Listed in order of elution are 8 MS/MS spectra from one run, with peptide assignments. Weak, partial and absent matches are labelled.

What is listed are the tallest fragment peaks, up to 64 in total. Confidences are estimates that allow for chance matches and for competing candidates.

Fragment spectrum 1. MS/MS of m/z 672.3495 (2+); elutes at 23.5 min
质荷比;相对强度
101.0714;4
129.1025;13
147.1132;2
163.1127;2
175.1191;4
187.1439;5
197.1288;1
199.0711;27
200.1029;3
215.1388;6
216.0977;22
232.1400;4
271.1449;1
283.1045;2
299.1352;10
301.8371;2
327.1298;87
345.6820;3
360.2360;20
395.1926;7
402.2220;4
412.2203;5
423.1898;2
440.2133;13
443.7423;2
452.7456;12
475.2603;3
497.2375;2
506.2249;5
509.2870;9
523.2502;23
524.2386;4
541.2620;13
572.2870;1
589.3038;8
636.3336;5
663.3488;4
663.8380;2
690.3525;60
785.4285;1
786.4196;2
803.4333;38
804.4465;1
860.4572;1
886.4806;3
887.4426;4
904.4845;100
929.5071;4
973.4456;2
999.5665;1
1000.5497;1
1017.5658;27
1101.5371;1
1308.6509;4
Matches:
1) TNQ[Ammonia-loss]ITITNDKGR | low
2) TN[Ammonia-loss]QITITNDKGR | very low
Precursor neutral mass: 1342.684 Da
Fragment matches (best match): 175.1191 y1+, 187.1439 internal-IT-CO, 197.1288 internal-IT-H2O, 199.0711 b2-NH3+, 215.1388 internal-IT, 216.0977 b2+, 232.1400 y2+, 299.1352 a3+, 327.1298 b3+, 345.6820 y6++, 360.2360 y3+, 402.2220 y7++, 412.2203 a4+, 423.1898 b4-NH3+, 440.2133 b4+, 443.7423 y8-H2O++, 452.7456 y8++, 475.2603 y4+, 509.2870 y9++, 523.2502 b5-H2O+, 524.2386 b5-NH3+, 541.2620 b5+, 589.3038 y5+, 636.3336 b6-H2O+, 663.3488 precursor-H2O++, 663.8380 precursor-NH3++, 690.3525 y6+, 785.4285 y7-H2O+, 803.4333 y7+, 886.4806 y8-H2O+, 904.4845 y8+, 999.5665 y9-H2O+, 1000.5497 y9-NH3+, 1017.5658 y9+

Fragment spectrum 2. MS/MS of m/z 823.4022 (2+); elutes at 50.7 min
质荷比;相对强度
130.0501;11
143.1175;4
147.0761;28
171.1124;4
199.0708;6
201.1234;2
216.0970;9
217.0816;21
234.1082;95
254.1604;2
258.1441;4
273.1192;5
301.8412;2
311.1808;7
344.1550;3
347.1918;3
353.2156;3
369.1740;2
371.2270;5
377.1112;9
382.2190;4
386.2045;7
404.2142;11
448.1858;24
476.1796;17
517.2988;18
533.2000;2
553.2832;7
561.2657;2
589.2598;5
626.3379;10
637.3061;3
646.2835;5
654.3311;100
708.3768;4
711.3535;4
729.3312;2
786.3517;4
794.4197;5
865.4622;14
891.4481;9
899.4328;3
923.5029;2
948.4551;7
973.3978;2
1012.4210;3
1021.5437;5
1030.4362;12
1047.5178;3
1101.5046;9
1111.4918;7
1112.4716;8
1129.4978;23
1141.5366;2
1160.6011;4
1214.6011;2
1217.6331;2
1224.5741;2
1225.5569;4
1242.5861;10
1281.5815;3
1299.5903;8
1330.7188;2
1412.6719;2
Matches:
1) TGNAGPRPAC[Trioxidation]GVIGISQ | fairly high
Formula: C66H112N22O25S
Precursor error: +0.5 ppm
Explained intensity: 77%
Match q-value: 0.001
Protein match: Superoxide dismutase [Cu-Zn] (SMACR_05035, A0A8S9A5J0)
Protein positions: 138-154
Organism: Sordaria macrospora
Precursor neutral mass: 1644.790 Da
Fragment matches: 130.0501 y1-NH3+, 143.1175 internal-IG-CO, 147.0761 y1+, 171.1124 internal-IG, 201.1234 internal-IS, 216.0970 y2-H2O+, 217.0816 y2-NH3+, 234.1082 y2+, 254.1604 internal-PR, 258.1441 internal-GIS, 273.1192 b3+, 311.1808 internal-GPR, 344.1550 b4+, 347.1918 y3+, 371.2270 internal-IGIS, 377.1112 internal-PAC[Trioxidation]G, 382.2190 internal-AGPR, 386.2045 y4-H2O+, 404.2142 y4+, 476.1796 internal-PAC[Trioxidation]GV, 517.2988 y5+, 589.2598 internal-PAC[Trioxidation]GVI, 626.3379 a7+, 637.3061 b7-NH3+, 654.3311 b7+, 1012.4210 b11-H2O+, 1030.4362 b11+, 1101.5046 a12+, 1111.4918 b12-H2O+, 1112.4716 b12-NH3+, 1129.4978 b12+, 1224.5741 b13-H2O+, 1225.5569 b13-NH3+, 1242.5861 b13+, 1281.5815 b14-H2O+

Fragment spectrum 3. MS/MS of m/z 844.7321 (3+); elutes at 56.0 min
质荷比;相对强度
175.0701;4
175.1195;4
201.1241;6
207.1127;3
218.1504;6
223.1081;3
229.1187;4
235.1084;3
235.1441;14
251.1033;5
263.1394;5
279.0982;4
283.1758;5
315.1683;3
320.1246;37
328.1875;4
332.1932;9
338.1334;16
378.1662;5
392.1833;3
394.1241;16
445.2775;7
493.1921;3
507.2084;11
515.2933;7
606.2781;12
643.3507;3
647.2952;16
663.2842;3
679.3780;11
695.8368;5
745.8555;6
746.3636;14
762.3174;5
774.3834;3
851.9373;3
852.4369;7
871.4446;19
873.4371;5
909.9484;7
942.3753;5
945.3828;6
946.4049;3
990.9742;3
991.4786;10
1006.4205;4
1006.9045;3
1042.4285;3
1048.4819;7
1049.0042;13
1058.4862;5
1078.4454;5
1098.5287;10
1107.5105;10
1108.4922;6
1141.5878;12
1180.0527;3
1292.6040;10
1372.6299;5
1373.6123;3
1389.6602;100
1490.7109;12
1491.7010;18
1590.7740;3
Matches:
1) SSYVDYDLVTPGKTD[Dehydrated]DDAYLNAK | very low
2) SSYVDYDLVTPGKTDD[Dehydrated]DAYLNAK | very low
3) SSYVDYDLVTPGKTDDD[Dehydrated]AYLNAK | very low
4) SSYVDYDLVTPGKT[Dehydrated]DDDAYLNAK | very low
Protein match: Fimbrin (SMACR_06170, A0A8S8ZRL9)
Protein positions: 584-606
Organism: Sordaria macrospora
Precursor neutral mass: 2531.174 Da
Fragment matches (best match): 175.0701 b2+, 201.1241 y2-NH3+, 207.1127 internal-AY-CO, 218.1504 y2+, 223.1081 internal-SY-CO, 229.1187 internal-DL, 235.1084 internal-AY, 235.1441 internal-YV-CO, 251.1033 internal-SY, 263.1394 internal-YV, 279.0982 internal-DY, 283.1758 internal-PGK, 315.1683 y3-NH3+, 320.1246 b3-H2O+, 328.1875 internal-DLV, 332.1932 y3+, 338.1334 b3+, 378.1662 internal-YVD, 392.1833 internal-YDL, 394.1241 internal-DYD, 445.2775 y4+, 493.1921 internal-VDYD, 507.2084 internal-DYDL, 679.3780 y6+, 745.8555 y14++, 851.9373 y16++, 990.9742 y18++, 1048.4819 y19++, 1107.5105 y10+, 1292.6040 y12+, 1372.6299 y13-NH3+, 1389.6602 y13+, 1490.7109 y14+

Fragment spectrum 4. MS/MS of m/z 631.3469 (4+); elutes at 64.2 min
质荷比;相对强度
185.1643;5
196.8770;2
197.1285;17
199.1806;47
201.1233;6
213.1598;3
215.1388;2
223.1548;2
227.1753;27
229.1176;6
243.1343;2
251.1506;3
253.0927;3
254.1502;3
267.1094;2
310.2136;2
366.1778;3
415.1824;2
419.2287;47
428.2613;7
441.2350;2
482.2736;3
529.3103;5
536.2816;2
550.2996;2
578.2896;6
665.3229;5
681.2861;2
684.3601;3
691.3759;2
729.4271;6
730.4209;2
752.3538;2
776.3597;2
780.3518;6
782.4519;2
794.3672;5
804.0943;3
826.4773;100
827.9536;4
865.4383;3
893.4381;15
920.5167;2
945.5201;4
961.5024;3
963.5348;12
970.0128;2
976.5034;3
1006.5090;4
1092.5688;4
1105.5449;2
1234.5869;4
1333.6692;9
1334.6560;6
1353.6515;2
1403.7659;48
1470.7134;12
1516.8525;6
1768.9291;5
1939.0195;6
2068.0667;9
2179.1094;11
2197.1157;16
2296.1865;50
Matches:
1) LLVEEGLN[Deamidated]HLPTIEHPVTTPVGR | fairly high
Formula: C113H184N30O35
Precursor error: +1.8 ppm
Explained intensity: 75%
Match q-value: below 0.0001
Protein match: uracil phosphoribosyltransferase (SMACR_07016, A0A8S8ZFL1)
Protein positions: 73-95
Organism: Sordaria macrospora
Precursor neutral mass: 2521.358 Da
Fragment matches: 185.1643 internal-LV-CO, 197.1285 internal-PV, 199.1806 a2+, 201.1233 internal-VT, 213.1598 internal-LV, 215.1388 internal-TI, 223.1548 internal-HL-CO, 227.1753 b2+, 229.1176 internal-VE, 243.1343 internal-IE, 251.1506 internal-HL, 253.0927 internal-N[Deamidated]H, 254.1502 internal-PVG, 267.1094 internal-EH, 366.1778 internal-LN[Deamidated]H, 415.1824 internal-VEEG, 428.2613 y4+, 441.2350 internal-PTIE, 482.2736 y9++, 529.3103 y5+, 578.2896 internal-PTIEH, 729.4271 y7+, 826.4773 y8+, 945.5201 y9-H2O+, 961.5024 y18-NH3++, 963.5348 y9+, 970.0128 y18++, 1006.5090 b9+, 1092.5688 y10+, 1403.7659 y13+, 1516.8525 y14+, 1768.9291 y16+, 1939.0195 y18+, 2068.0667 y19+, 2179.1094 y20-H2O+, 2197.1157 y20+, 2296.1865 y21+

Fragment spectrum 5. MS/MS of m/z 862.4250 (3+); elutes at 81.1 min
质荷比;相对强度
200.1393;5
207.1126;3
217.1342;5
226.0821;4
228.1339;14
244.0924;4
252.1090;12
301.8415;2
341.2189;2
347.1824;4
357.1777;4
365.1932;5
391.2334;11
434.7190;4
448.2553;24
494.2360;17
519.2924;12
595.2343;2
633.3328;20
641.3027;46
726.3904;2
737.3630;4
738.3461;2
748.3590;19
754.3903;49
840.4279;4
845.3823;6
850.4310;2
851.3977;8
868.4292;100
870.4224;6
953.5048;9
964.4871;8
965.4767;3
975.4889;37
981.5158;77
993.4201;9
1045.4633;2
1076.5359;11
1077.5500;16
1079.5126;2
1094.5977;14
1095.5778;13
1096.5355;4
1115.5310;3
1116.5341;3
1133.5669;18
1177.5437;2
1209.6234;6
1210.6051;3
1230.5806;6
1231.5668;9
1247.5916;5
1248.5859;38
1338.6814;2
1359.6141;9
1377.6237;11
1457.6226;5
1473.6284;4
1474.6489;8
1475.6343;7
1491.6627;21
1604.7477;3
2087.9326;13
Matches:
1) HNLEFINILNEN[Deamidated]GTLNDNAGPFK | fairly high
2) HNLEFINILN[Deamidated]ENGTLNDNAGPFK | very low
Formula: C114H173N31O38
Precursor error: -1.0 ppm
Explained intensity: 83%
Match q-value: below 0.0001
Protein match: Valine--tRNA ligase, mitochondrial (SMACR_05409, A0A8S8ZMW2)
Protein positions: 433-455
Organism: Sordaria macrospora
Precursor neutral mass: 2584.253 Da
Fragment matches (best match): 200.1393 internal-NL-CO, 226.0821 internal-NE-H2O, 228.1339 internal-NL, 244.0924 internal-NE, 252.1090 b2+, 341.2189 internal-INI, 347.1824 b3-H2O+, 357.1777 internal-NLE, 365.1932 b3+, 391.2334 y3+, 434.7190 b7++, 448.2553 y4+, 494.2360 b4+, 519.2924 y5+, 633.3328 y6+, 641.3027 b5+, 726.3904 a6+, 737.3630 b6-NH3+, 748.3590 y7+, 754.3903 b6+, 845.3823 y8-NH3+, 851.3977 b7-NH3+, 868.4292 b7+, 964.4871 b8-NH3+, 975.4889 y9+, 981.5158 b8+, 1076.5359 y10+, 1094.5977 b9+, 1116.5341 y11-NH3+, 1133.5669 y11+, 1230.5806 y12-H2O+, 1231.5668 y12-NH3+, 1248.5859 y12+, 1359.6141 y13-H2O+, 1377.6237 y13+, 1474.6489 y14-NH3+, 1491.6627 y14+, 1604.7477 y15+

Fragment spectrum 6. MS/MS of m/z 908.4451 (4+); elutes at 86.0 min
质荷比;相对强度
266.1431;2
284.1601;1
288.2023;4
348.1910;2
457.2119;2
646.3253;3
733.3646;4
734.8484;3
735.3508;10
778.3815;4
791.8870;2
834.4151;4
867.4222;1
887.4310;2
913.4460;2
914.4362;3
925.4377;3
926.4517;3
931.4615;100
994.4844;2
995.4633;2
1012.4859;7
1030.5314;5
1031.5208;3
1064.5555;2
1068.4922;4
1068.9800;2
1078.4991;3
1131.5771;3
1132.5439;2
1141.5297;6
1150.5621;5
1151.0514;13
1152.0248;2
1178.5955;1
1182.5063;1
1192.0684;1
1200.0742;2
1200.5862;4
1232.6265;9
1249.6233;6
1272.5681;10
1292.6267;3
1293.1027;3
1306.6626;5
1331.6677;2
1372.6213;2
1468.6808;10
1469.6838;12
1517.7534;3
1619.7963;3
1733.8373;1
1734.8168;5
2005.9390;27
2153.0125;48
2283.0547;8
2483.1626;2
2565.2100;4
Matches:
1) HTRPGLLSMANAGPNTN[Deamidated]GSQFFVTTVPTSWLDGR | medium
2) HTRPGLLSMANAGPN[Deamidated]TNGSQFFVTTVPTSWLDGR | very low
Protein match: Peptidyl-prolyl cis-trans isomerase (SMACR_01404, A0A8S8ZUD7)
Protein positions: 147-180
Organism: Sordaria macrospora
Precursor neutral mass: 3629.751 Da
Fragment matches (best match): 266.1431 b5-H2O++, 348.1910 internal-FVT, 646.3253 y5+, 733.3646 y6+, 834.4151 y7+, 867.4222 b17++, 887.4310 b18-NH3++, 913.4460 y8-H2O+, 914.4362 y8-NH3+, 931.4615 y8+, 994.4844 b20-H2O++, 1030.5314 y9+, 1064.5555 b10+, 1068.4922 b21-NH3++, 1131.5771 y10+, 1141.5297 b22-H2O++, 1150.5621 b22++, 1178.5955 b11+, 1200.0742 b23++, 1200.5862 b23++ M+1, 1232.6265 y11+, 1249.6233 b12+, 1292.6267 b25-NH3++, 1306.6626 b13+, 1517.7534 b15+, 1733.8373 b17+, 2005.9390 b20+, 2153.0125 b21+, 2283.0547 b22-NH3+, 2483.1626 b24-NH3+

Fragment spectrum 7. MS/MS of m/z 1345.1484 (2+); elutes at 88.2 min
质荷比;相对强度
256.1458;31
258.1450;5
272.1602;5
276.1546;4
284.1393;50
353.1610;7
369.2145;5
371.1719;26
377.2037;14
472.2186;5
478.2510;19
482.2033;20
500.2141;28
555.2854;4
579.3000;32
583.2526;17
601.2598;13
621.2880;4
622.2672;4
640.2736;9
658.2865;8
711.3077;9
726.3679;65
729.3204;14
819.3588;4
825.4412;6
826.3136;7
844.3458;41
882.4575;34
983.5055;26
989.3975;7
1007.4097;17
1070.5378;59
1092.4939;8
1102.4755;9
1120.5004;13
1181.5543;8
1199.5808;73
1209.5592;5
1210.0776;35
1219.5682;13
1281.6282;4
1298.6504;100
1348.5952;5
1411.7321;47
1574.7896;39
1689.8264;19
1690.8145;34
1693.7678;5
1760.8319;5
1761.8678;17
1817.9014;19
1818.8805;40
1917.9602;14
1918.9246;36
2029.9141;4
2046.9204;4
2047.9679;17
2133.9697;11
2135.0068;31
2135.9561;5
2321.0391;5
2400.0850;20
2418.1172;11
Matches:
1) SAIPWSETGADYIVESTGVFTTTEK | high
Formula: C120H181N27O43
Precursor error: +0.6 ppm
Explained intensity: 68%
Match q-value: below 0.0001
Protein match: Glyceraldehyde-3-phosphate dehydrogenase (GPD, Q8WZN0)
Protein positions: 82-106
Organism: Sordaria macrospora
Precursor neutral mass: 2688.282 Da
Cleavage: one end was not made by the enzyme
Fragment matches: 256.1458 internal-PW-CO, 258.1450 y2-H2O+, 272.1602 b3+, 276.1546 y2+, 284.1393 internal-PW, 353.1610 internal-PWS-H2O, 369.2145 b4+, 371.1719 internal-PWS, 377.2037 y3+, 478.2510 y4+, 500.2141 internal-PWSE, 555.2854 b5+, 579.3000 y5+, 601.2598 internal-PWSET, 658.2865 internal-PWSETG, 726.3679 y6+, 825.4412 y7+, 882.4575 y8+, 983.5055 y9+, 1070.5378 y10+, 1181.5543 y11-H2O+, 1199.5808 y11+, 1209.5592 y22++, 1281.6282 y12-NH3+, 1298.6504 y12+, 1411.7321 y13+, 1574.7896 y14+, 1689.8264 y15+, 1817.9014 y17+, 1918.9246 y18+, 2047.9679 y19+, 2135.0068 y20+, 2418.1172 y22+

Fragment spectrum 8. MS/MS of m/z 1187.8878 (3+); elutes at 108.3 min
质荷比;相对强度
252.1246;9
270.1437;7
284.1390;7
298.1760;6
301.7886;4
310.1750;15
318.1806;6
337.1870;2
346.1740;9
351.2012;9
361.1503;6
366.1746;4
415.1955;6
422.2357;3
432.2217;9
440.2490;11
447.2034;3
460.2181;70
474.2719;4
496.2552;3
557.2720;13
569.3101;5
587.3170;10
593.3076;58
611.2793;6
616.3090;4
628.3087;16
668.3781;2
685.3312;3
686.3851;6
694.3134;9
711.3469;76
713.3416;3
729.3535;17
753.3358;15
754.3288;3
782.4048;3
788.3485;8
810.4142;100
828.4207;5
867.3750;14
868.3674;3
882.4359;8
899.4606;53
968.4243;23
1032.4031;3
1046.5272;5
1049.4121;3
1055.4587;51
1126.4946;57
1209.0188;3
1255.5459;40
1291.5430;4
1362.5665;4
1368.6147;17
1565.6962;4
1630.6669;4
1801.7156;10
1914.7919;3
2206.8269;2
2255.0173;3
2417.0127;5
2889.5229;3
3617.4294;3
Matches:
1) [Delta:H(2)C(2)]-VGYNPATVAFVPISGFNGDNM[Oxidation]LEASTNC[Carbamidomethyl]PWYK | fairly high
Precursor error: +1.0 ppm
Explained intensity: 85%
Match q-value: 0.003
Protein match: Elongation factor 1-alpha (TEF, Q09069)
Protein positions: 180-211
Organism: Sordaria macrospora
Precursor neutral mass: 3560.642 Da
Fragment matches: 270.1437 internal-PAT, 284.1390 internal-PW, 298.1760 internal-PIS, 310.1750 y2+, 318.1806 a3+, 346.1740 b3+, 432.2217 a4+, 440.2490 internal-PATVA, 447.2034 internal-PWY, 460.2181 b4+, 496.2552 y3+, 557.2720 b5+, 587.3170 internal-PATVAF, 593.3076 y4+, 611.2793 b6-NH3+, 616.3090 internal-PISGFN, 628.3087 b6+, 711.3469 b7-H2O+, 729.3535 b7+, 753.3358 y5+, 810.4142 b8-H2O+, 828.4207 b8+, 867.3750 y6+, 882.4359 b9-NH3+, 899.4606 b9+, 968.4243 y7+, 1046.5272 b10+, 1055.4587 y8+, 1126.4946 y9+, 1209.0188 y21++, 1255.5459 y10+, 1368.6147 y11+, 1565.6962 y13-CH4SO+, 2417.0127 y21+

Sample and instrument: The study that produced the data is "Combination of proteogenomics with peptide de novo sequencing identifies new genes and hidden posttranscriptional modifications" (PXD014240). Sample origin: Sordaria macrospora. The sample: strain: R19027 (wild type); genotype: wild type; genome: PRJNA391581; material: mycelium; time: 7 days; medium: BMM liquid medium; method: trypsin digestion, pH 8. The protein sample was treated with trypsin for digestion.